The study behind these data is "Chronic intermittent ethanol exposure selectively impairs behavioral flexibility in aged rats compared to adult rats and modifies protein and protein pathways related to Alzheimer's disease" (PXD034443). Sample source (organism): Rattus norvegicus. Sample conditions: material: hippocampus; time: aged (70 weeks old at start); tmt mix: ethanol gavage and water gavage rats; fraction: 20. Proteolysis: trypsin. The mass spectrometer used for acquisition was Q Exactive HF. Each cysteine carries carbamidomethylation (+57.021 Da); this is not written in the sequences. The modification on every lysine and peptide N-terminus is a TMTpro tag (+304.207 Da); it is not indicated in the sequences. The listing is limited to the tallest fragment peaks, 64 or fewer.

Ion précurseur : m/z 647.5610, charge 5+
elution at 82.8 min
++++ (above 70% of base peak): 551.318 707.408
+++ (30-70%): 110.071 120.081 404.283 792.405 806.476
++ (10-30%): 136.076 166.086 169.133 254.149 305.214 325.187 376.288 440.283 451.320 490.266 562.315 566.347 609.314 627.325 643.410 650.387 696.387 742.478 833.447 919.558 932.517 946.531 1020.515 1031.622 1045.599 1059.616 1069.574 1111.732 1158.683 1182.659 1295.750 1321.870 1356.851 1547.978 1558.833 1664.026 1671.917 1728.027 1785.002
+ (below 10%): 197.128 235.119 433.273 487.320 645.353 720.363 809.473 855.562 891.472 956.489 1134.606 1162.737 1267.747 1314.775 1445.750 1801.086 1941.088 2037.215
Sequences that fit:
* QETEVELYNEFPEPIKLDK	99%
PTMs: only the fixed ones
Precursor error: -0.1 ppm
Share of listed intensity explained: 21%
Protein's organism: Rattus norvegicus
Observed mass: 3232.769 Da
Order not fixed by the main ion series: T3-E4, L7-F11, P12-E13, P14-I15, K16-L17
Ion assignments: 120.08 imm F | 792.41 b4 | 1321.87 y6 | 1020.52 b6 | 136.08 imm Y | 451.32 y1 | 305.21 whole tag | 1547.98 y8 | 1111.73 y4 | 562.32 b2 | 566.35 y2 | 891.47 b5 | 645.35 b3-18 | 433.27 b1